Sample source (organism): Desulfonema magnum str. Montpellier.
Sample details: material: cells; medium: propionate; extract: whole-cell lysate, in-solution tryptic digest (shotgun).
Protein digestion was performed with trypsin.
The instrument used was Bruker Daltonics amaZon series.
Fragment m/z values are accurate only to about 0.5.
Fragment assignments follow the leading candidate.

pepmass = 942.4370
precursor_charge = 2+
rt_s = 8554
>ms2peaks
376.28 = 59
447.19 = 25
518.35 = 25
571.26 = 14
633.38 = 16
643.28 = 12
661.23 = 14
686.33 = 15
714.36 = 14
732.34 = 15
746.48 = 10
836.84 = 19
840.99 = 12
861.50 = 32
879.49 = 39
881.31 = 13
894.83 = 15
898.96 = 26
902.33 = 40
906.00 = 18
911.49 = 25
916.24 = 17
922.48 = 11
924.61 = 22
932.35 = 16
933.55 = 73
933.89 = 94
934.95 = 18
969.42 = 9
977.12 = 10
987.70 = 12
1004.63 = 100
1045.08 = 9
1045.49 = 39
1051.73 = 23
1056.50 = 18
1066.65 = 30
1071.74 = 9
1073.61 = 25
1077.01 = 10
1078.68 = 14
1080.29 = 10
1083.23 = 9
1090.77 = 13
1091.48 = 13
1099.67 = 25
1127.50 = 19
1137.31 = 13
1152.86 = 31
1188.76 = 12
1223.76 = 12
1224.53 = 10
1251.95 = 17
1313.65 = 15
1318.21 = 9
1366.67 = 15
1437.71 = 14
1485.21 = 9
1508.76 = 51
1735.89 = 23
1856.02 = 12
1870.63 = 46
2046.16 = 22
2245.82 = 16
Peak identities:
ion	m/z
y3	376.28
y4	447.19
y5	518.35
y6	633.38
b6-18	643.28
b7-18	714.36
b7	732.34
y7	746.48
y8	861.50
b8	879.49
precursor-18^2+	933.89
y11	1152.86
y12	1223.76
b13	1366.67
b14	1437.71
b15	1508.76
Interpretation: ELEAFAAFGSDLDAATQK
Posterior probability: 0.99
Other contenders: none found
Mass error: -18.8 ppm; Intensity explained: 32%; Backbone bonds with an ion: 9 of 17; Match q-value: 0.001; Measured neutral mass: 1882.859 Da; Order not fixed by the main ion series: E1-A6, G9-S10, T16-K18